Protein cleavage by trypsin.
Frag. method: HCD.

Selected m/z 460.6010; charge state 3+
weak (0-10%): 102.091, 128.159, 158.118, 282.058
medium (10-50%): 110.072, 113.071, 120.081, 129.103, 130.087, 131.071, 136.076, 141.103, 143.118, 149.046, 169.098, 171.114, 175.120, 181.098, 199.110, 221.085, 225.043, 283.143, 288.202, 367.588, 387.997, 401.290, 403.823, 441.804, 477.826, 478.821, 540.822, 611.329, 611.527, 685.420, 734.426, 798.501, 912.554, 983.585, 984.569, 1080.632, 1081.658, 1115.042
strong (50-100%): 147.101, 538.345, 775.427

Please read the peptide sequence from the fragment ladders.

The precursor at m/z 460.6010, charge 3+, has a neutral mass of 1378.781 Da.

y fragments, read from the C-terminus, starting with one water and one proton (19.018):
y1 175.120: +156.102 = R
y2 288.202: +113.082 = L/I
y3 401.290: +113.088 = L/I
y4 538.345: +137.055 = H
y5 685.420: +147.075 = F
y6 798.501: +113.081 = L/I
y7 912.554: +114.053 = N
y8 983.585: +71.031 = A
y9 1080.632: +97.047 = P
End of the y ladder to MH+: 299.16 = a gap that fits L/I + W (order open)

Reading, N- to C-terminus: <gap 299.16>PANLFHLLR (unresolved stretches are given as masses). L stands for leucine or isoleucine, which have the same mass.

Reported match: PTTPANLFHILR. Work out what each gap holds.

PTT weighs 299.148, for the gap of 299.16.
Its calculated mass is 1378.772 Da, and the precursor gives 1378.781.

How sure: 99%
Explained peaks:
| m/z | ion |
|---|---|
| 110.072 | imm H |
| 120.081 | imm F |
| 141.103 | int PA-CO |
| 169.098 | int PA |
| 171.114 | a2 |
| 175.120 | y1 |
| 181.098 | b2-H2O |
| 199.110 | b2 |
| 283.143 | int PAN |
| 288.202 | y2 |
| 401.290 | y3 |
| 538.345 | y4 |
| 540.822 | y9^2 |
| 685.420 | y5 |
| 798.501 | y6 |
| 912.554 | y7 |
| 983.585 | y8 |
| 1080.632 | y9 |